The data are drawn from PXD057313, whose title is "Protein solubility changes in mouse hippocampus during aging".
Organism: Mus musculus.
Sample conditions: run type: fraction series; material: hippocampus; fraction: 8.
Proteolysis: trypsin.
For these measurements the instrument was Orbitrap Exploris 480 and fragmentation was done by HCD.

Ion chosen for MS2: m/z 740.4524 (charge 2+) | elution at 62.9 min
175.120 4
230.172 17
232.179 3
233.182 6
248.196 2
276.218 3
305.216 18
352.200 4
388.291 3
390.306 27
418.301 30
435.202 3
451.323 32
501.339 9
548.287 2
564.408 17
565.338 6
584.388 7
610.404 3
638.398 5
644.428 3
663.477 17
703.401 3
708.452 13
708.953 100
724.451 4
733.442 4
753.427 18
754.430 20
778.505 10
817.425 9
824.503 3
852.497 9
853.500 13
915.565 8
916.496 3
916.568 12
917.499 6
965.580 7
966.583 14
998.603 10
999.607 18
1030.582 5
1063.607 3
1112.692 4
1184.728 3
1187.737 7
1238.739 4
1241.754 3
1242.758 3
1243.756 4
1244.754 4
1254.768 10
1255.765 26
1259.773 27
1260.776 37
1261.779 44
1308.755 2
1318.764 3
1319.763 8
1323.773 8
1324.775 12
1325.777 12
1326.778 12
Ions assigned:
  451.323 y1
  564.408 y2
  663.477 y3
  778.505 y4
  915.565 y5
  418.301 b1
  565.338 b2
  817.425 b4
  916.496 b5
  998.603 y6-CH4SO
  501.339 b2-CH4SO
  638.398 b3-CH4SO
  753.427 b4-CH4SO
  852.497 b5-CH4SO
  965.580 b6-CH4SO
  390.306 a1
  708.452 parent-CH4SO^2
  305.216 whole tag
What it could be:
* (+304.21)-IM(+15.99)HDVIK(+304.21) - 99%
Precursor mass error: +8.5 ppm; Backbone bonds with an ion: 6 of 6; Taxon: Mus musculus